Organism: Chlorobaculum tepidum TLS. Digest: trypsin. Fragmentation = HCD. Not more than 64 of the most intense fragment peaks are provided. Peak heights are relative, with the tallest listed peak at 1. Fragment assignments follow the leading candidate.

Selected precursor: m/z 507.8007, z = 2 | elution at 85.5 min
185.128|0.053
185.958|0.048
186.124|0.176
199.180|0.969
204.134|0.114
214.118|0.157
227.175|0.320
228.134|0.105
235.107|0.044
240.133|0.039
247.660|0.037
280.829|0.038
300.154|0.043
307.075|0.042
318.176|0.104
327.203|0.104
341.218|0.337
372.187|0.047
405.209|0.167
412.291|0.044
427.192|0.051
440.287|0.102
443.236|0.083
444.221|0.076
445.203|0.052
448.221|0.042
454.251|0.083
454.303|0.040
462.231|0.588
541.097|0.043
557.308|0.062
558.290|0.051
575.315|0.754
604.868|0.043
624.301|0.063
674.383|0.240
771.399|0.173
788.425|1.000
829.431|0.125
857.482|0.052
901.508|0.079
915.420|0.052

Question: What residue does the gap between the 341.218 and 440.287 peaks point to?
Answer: Difference 99.069, in line with valine (V) (residue mass 99.068).

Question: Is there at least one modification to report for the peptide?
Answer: None.

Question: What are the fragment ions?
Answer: 204.134 [y2 +GK], 318.176 [y3 +N], 405.209 [y4 +S], 462.231 [y5 +G], 575.315 [y6 +L], 674.383 [y7 +V], 788.425 [y8 +N], 901.508 [y9 +I], 227.175 [b2 +II], 341.218 [b3 +N], 440.287 [b4 +V], 186.124 [y2-H2O], 444.221 [y5-H2O], 445.203 [y5-NH3], 557.308 [y6-H2O], 558.290 [y6-NH3], 771.399 [y8-NH3], 199.180 [a2], 412.291 [a4], 214.118 [int NV], 228.134 [int IN], 327.203 [int INV], 372.187 [int LGSN]

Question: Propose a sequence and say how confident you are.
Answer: IINVLGSNGK (confidence 0.99)

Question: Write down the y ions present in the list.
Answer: y2, y3, y4, y5, y6, y7, y8 and y9.

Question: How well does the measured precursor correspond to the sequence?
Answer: The calculated m/z equals 507.8007; accordingly, the error equals -0.1 ppm.

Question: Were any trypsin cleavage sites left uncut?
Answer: There are none.